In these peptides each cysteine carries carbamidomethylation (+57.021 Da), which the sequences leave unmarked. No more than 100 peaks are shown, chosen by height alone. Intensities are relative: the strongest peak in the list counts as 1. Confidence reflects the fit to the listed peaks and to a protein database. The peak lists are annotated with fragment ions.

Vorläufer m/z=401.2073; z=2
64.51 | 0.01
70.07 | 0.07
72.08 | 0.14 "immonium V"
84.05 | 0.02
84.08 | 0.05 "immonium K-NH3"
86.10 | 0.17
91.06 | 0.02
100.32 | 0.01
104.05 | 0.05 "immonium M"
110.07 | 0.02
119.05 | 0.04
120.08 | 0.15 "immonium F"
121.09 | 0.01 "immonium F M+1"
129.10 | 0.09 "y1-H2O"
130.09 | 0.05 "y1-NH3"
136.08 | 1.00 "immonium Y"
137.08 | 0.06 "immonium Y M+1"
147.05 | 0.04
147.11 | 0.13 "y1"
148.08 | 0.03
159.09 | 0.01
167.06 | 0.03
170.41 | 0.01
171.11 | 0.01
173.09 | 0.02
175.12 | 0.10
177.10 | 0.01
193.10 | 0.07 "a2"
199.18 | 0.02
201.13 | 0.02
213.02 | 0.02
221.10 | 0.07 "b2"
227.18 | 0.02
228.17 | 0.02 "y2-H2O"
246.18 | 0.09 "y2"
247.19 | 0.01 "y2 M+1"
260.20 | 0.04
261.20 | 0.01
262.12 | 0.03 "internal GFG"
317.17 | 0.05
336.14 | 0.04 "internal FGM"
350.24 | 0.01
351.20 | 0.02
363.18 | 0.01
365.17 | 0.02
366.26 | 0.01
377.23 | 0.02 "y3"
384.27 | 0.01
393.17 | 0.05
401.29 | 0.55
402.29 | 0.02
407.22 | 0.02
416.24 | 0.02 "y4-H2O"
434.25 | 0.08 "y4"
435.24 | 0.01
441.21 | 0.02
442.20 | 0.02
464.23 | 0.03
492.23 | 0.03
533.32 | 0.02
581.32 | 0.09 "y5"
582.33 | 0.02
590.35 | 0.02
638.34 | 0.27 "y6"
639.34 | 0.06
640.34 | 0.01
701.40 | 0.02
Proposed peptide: YGFGMVK
How sure: confident, 99%
Molecular formula: C38H56N8O9S; Monoisotopic mass: 800.3891 Da; Mass error: +13.6 ppm; Matched intensity: 59%; Bond coverage: 6 of 6; Organism: Homo sapiens; Neutral mass: 800.400 Da; Residues whose order the peaks leave open: none

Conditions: In terms of species, the sample is from Homo sapiens. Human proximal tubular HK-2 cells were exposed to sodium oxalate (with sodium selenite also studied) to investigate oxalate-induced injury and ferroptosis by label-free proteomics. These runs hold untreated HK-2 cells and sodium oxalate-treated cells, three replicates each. Experimental condition: strain: HK-2; material: cells; treatment: sodium oxalate. The proteins were cleaved with trypsin. Acquisition: HCD on Q Exactive.